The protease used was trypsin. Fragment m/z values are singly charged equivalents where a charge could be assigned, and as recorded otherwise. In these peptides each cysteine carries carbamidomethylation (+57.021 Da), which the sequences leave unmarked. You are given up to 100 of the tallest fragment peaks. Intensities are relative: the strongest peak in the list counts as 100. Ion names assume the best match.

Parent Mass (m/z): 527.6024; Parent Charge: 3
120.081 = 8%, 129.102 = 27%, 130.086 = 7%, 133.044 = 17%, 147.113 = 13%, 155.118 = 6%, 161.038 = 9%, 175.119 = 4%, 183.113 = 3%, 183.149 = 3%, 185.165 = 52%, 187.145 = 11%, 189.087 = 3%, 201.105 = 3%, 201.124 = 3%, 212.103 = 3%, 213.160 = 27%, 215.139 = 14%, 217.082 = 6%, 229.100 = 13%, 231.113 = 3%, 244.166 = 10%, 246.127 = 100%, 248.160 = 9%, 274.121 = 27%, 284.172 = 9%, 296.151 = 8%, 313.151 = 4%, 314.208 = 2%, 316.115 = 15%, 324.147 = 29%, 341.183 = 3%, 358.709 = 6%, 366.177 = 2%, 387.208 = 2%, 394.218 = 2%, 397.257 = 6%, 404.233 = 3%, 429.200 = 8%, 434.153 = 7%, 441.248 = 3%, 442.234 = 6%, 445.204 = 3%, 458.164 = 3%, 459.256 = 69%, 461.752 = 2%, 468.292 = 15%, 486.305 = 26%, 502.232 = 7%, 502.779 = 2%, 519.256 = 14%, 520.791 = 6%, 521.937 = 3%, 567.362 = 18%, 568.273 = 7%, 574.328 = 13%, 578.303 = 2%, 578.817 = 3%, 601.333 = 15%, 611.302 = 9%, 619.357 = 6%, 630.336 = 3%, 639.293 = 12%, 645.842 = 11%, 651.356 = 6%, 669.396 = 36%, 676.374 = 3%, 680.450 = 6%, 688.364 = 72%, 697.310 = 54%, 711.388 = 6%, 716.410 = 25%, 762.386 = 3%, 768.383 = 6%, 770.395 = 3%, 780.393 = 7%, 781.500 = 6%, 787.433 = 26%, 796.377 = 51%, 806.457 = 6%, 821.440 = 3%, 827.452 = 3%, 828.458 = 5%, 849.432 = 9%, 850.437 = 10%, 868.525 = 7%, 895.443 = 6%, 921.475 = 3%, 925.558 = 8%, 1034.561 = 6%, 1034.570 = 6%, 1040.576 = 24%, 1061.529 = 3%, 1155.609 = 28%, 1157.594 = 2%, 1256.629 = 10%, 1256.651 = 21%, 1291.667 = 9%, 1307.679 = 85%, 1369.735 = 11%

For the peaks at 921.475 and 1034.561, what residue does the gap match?
The peaks are 113.086 apart, matching leucine or isoleucine (L/I) with residue mass 113.084.

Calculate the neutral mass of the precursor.
The neutral mass is 1579.785 Da, from (m/z − 1.00728) × 3.

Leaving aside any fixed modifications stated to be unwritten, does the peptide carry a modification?
No, nothing to report.

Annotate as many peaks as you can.
y1 147.113
y2 248.160
y4 459.256
y6 669.396
y7 806.457
y8 921.475
y9 1034.561
y10(2+) 574.328
y11 1307.679
b2 274.121
b3 434.153
y1-H2O 129.102
y1-NH3 130.086
y4-H2O 441.248
y4-NH3 442.234
a1 133.044
a2 246.127
PNT internal 313.151
LDH internal 366.177
ICL internal 387.208
CLLD internal 502.232

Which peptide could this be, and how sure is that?
1) CICLLDHPIPNTK (confident)

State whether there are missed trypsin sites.
No, none.

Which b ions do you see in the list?
b2 and b3.

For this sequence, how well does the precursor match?
The calculated m/z comes out at 527.6023, for an error of +0.2 ppm.